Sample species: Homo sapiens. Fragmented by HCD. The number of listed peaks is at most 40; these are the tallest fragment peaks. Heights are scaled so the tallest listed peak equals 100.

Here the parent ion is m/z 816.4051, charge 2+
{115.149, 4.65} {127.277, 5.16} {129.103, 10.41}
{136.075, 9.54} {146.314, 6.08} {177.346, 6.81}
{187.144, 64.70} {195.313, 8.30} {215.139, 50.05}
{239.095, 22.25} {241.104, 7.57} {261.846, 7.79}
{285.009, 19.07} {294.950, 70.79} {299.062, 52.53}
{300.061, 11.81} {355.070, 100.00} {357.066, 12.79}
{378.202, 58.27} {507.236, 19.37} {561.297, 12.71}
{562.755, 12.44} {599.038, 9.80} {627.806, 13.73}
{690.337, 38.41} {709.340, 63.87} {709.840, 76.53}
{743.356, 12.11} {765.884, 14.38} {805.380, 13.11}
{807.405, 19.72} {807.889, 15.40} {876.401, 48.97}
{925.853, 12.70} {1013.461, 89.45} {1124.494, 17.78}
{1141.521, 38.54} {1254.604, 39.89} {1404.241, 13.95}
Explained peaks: 129.103 = y1-H2O; 136.075 = imm(Y); 187.144 = a2; 215.139 = b2; 378.202 = b3; 507.236 = y8^2+; 561.297 = y4; 562.755 = y9-NH3^2+; 627.806 = y10^2+; 690.337 = y5; 709.340 = y11^2+; 709.840 = y11^2+ 13C; 743.356 = b12^2+; 765.884 = y12^2+; 805.380 = y6; 807.405 = parent-H2O^2+; 807.889 = parent-NH3^2+; 876.401 = y7; 1013.461 = y8; 1124.494 = y9-NH3; 1141.521 = y9; 1254.604 = y10
Sequence: TIYLQHADEEREK [0.99]
Calculated mass: 1630.7951 Da
Explained intensity: 67%
Source protein: Nuclear pore glycoprotein p62 (NUP62, P37198)
Organism: Homo sapiens
Precursor neutral mass: 1630.796 Da
Order taken from the database: E10-E12